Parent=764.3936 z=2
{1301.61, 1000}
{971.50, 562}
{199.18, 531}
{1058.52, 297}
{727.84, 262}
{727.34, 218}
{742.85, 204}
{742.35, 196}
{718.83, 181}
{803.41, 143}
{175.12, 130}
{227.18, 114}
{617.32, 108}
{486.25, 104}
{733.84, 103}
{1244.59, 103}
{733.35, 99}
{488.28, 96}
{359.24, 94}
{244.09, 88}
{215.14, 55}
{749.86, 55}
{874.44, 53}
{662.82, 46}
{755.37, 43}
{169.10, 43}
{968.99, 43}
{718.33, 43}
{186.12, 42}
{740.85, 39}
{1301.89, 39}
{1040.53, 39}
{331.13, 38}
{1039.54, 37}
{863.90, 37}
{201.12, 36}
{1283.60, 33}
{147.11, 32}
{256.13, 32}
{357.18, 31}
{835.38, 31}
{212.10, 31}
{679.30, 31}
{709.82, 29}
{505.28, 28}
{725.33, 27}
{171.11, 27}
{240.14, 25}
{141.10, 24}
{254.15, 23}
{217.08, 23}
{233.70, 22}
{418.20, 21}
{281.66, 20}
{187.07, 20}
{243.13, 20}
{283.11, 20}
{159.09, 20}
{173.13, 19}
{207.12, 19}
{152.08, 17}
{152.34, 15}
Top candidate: LIGGESPAWEEALR (prob. 99%)
PTMs: none; Molecular formula: C68H106N18O22; Theoretical neutral mass: 1526.7729 Da; Intensity explained: 63%; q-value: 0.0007; Protein match: Flagellar motor switch protein FliG C-terminal domain-containing protein (B9G79_14110, A0A1Z3NB04); Location: 34-47; Observed mass: 1526.773 Da; Specificity: one end was not made by the enzyme
Identified fragments: 175.12 y1+; 359.24 y3+; 488.28 y4+; 617.32 y5+; 803.41 y6+; 874.44 y7+; 971.50 y8+; 486.25 y8++; 1058.52 y9+; 1244.59 y11+; 1301.61 y12+; 227.18 b2+; 1040.53 y9-H2O+; 1283.60 y12-H2O+; 199.18 a2+; 141.10 int PA-CO; 169.10 int PA; 171.11 int IG; 187.07 int GE; 217.08 int ES; 244.09 int GGE; 256.13 int SPA; 331.13 int GGES; 357.18 int IGGE; 159.09 Imm-W

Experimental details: The study tests whether the histone-fold protein Bd0055 is an abundant chromatin component in the predatory bacterium Bdellovibrio bacteriovorus. Label-free proteomics was done on whole cell extracts of attack-phase cells and on sucrose-gradient fractions (soluble top fraction versus nucleoid fraction) to measure protein abundance and nucleoid enrichment. This deposit holds whole cell extract runs and top-fraction runs, each in duplicate. The enzyme used for digestion was trypsin. MS2 fragmentation method: HCD.